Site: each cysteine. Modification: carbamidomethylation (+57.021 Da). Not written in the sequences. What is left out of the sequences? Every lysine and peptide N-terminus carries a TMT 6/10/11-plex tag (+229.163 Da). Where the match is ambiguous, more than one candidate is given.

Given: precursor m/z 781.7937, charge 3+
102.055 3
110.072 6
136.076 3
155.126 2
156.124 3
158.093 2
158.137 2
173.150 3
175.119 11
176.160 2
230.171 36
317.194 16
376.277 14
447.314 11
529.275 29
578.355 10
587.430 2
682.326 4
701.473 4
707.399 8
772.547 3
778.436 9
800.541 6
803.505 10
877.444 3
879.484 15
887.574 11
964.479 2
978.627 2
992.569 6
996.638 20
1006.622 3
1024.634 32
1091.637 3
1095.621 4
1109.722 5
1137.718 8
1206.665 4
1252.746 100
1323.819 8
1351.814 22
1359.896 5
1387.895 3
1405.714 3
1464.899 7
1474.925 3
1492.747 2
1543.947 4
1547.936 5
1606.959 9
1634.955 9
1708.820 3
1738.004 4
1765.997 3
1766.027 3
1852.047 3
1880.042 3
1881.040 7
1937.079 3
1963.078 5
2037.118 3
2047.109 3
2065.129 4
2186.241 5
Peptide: NKVSHIDVITAEMAK
Chance of being right: 0.99
Mods: only the fixed ones
Chemical formula: C95[13C]12H182N23[15N]3O29S
Explained intensity: 68%
Backbone bonds with an ion: 13 of 14
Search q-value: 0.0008
Protein: Structural maintenance of chromosomes protein 3 (SMC3, Q9UQE7)
Protein positions: 1193-1207
Neutral mass: 2342.359 Da
Order not fixed by the main ion series: N1-K2
Annotated peaks: 376.277 [y1], 447.314 [y2], 578.355 [y3], 707.399 [y4], 778.436 [y5], 879.484 [y6], 992.569 [y7], 1091.637 [y8], 1206.665 [y9], 701.473 [b2], 800.541 [b3], 887.574 [b4], 1024.634 [b5], 1137.718 [b6], 1252.746 [b7], 1351.814 [b8], 1464.899 [b9], 1766.027 [b12], 1006.622 [b5-H2O], 1547.936 [b10-H2O], 1880.042 [b13-NH3], 772.547 [a3], 996.638 [a5], 1109.722 [a6], 1323.819 [a8], 102.055 [E immonium], 110.072 [H immonium], 230.171 [cleaved tag], 1881.040 [b13-NH3 13C]

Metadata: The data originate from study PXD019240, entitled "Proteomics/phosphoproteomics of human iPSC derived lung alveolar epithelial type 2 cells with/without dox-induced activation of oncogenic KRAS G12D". Source organism: Homo sapiens. The sample: strain: iPSC line with NKX2-1 GFP and SFTPC tdTomato reporters; material: iPSC-derived alveolar epithelial type 2 cells; genotype: doxycycline-inducible KRAS G12D in AAVS1; extract: whole proteome; tmt mix: doxycycline vs vehicle. Protein cleavage by trypsin. Instrument of acquisition: Q Exactive HF-X. The peak lists were processed by MaxQuant, which moves fragments of known charge to their 1+ m/z.